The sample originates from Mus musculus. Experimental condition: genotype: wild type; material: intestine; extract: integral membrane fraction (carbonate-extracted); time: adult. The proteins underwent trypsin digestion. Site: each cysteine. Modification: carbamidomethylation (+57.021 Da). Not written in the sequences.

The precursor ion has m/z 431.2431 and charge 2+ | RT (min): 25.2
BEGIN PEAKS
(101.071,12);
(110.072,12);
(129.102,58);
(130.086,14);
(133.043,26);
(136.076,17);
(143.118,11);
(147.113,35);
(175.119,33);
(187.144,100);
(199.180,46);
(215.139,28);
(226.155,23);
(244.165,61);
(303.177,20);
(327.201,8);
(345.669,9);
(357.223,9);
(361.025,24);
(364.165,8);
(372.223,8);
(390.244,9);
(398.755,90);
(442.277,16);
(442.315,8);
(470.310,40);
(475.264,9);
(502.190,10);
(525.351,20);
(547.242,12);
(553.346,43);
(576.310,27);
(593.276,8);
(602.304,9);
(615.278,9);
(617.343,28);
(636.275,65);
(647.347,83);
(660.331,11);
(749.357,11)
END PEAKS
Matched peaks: imm Q 101.07 | y1 175.12 | a2 187.14 | b2 215.14 | y4 475.26 | y5 576.31 | y6 647.35
What it could be: {"TLATQATR": "95%"}
Elemental formula: C35H64N12O13
Theoretical neutral mass: 860.4716 Da
Precursor error: +0.1 ppm
Bonds covered: 4 of 7
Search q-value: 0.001
From protein: ADP-ribosylation factor GTPase-activating protein 3 (Arfgap3, Q9D8S3)
Protein positions: 119-126
Taxon: Mus musculus